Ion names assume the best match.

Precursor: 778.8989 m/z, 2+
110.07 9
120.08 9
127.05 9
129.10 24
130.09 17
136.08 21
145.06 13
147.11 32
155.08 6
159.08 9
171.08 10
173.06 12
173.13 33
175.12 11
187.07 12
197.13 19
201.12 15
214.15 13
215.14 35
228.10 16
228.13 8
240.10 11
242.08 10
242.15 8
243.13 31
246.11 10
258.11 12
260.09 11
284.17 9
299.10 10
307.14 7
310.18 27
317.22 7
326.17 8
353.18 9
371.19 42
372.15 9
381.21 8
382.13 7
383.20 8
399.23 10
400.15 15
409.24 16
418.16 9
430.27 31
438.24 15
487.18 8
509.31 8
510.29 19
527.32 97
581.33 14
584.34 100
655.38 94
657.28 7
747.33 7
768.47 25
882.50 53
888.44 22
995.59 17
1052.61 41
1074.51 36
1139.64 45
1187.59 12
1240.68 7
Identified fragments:
147.11	y1 +K
317.22	y3 +GL
430.27	y4 +P(+15.99)
527.32	y5 +P
584.34	y6 +G
655.38	y7 +A
768.47	y8 +I
882.50	y9 +N
995.59	y10 +L
1052.61	y11 +G
1139.64	y12 +S
1240.68	y13 +T
173.06	b2 +GD
260.09	b3 +S
418.16	b5 +GT
129.10	y1-H2O
130.09	y1-NH3
510.29	y5-NH3
242.08	b3-H2O
299.10	b4-H2O
400.15	b5-H2O
487.18	b6-H2O
657.28	b8-H2O
145.06	a2
155.08	int(GP)
159.08	int(GT)
171.08	int(P(+15.99)G)
228.10	int(SGT-H2O)
228.13	int(LN)
242.15	int(IAG)
246.11	int(SGT)
381.21	int(PP(+15.99)GL)
Rank 1: GDSGTSGLNIAGPP(+15.99)GLK
Match confidence: 0.90
Theoretical neutral mass: 1555.7842 Da
Matched intensity: 61%
Cleavages seen: 14 of 16
Neutral mass: 1555.783 Da
Stretches of unproven order: G1-D2, G15-L16

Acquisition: The study covers Spodoptera frugiperda and Trichoplusia ni. Sample conditions: strain: Sf21; material: cells; extract: tryptic peptides, high pH reversed-phase prefractionated; method: MaxQuant Andromeda peak list, HCD FTMS. The enzyme used for digestion was trypsin. Fragment m/z values are singly charged equivalents where a charge could be assigned, and as recorded otherwise.